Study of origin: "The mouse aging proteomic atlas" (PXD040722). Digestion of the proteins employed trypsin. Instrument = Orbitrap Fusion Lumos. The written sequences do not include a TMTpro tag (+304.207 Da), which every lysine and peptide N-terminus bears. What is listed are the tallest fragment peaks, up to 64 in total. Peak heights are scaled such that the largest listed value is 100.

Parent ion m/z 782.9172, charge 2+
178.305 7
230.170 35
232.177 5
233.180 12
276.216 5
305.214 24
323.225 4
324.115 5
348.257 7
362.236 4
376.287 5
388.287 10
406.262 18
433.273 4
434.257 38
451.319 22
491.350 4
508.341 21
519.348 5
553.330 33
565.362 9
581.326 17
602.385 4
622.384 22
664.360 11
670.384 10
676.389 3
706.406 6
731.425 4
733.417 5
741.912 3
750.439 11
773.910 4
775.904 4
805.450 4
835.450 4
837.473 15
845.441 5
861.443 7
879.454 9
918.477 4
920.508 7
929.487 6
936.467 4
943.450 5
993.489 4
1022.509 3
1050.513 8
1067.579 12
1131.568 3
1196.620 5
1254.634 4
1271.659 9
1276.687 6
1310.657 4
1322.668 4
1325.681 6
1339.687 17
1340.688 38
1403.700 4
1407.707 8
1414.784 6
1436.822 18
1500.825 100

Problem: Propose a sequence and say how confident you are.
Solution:
1. EFM(ox)SQGNK - 99%

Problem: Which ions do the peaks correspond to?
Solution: 305.214 -> whole tag | 406.262 -> a1 | 434.257 -> b1 | 451.319 -> y1 | 553.330 -> a2 | 565.362 -> y2 | 581.326 -> b2 | 622.384 -> y3 | 664.360 -> b3-64 | 733.417 -> y4-17 | 750.439 -> y4 | 773.910 -> precursor-18^2 | 837.473 -> y5 | 879.454 -> b5-64 | 920.508 -> y6-64 | 936.467 -> b6-64 | 943.450 -> b5 | 1050.513 -> b7-64 | 1067.579 -> y7-64 | 1131.568 -> y7